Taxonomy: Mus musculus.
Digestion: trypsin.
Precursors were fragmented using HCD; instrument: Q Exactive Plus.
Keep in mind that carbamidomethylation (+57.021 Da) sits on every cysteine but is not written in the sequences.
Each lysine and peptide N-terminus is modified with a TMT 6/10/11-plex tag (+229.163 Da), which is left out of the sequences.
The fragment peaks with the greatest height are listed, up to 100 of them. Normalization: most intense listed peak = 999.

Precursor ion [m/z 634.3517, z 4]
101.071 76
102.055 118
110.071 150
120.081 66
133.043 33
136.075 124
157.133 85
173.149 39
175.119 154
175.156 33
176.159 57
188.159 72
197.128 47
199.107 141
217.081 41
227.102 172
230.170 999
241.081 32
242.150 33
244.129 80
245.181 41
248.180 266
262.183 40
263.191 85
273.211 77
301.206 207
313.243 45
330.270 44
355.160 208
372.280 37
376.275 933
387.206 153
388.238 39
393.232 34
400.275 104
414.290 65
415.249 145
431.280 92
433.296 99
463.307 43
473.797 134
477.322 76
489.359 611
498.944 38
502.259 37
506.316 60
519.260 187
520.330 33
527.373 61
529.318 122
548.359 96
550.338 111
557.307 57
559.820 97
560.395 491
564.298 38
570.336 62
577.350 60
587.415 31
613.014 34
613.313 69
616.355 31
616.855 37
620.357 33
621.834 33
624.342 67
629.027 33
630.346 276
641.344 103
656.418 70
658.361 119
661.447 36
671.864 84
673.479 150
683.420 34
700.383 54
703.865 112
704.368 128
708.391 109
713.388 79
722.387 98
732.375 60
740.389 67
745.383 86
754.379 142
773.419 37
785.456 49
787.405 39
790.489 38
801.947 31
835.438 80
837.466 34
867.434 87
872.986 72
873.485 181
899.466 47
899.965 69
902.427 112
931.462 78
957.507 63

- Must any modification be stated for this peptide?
  Yes, the peptide carries oxidation on M8.

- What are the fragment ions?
  376.275 -> y1 | 489.359 -> y2 | 245.181 -> y2++ | 560.395 -> y3 | 673.479 -> y4 | 301.206 -> b1 | 400.275 -> b2 | 529.318 -> b3 | 658.361 -> b4 | 787.405 -> b5 | 902.427 -> b6 | 630.346 -> b7++ | 703.865 -> b8++ | 867.434 -> b11++ | 931.462 -> b12++ | 621.834 -> b7-NH3++ | 745.383 -> b9-H2O++ | 273.211 -> a1 | 372.280 -> a2 | 355.160 -> int. PEQ | 101.071 -> imm. Q | 102.055 -> imm. E | 230.170 -> whole tag | 704.368 -> b8++ isotope

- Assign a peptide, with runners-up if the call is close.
  AVEEEDKM(ox)TPEQLAIK (99%)

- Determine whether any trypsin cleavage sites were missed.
  The missed-cleavage count is 1, with no cut after K7.

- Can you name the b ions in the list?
  b1, b2, b3, b4, b5, b6, b7, b8, b11 and b12.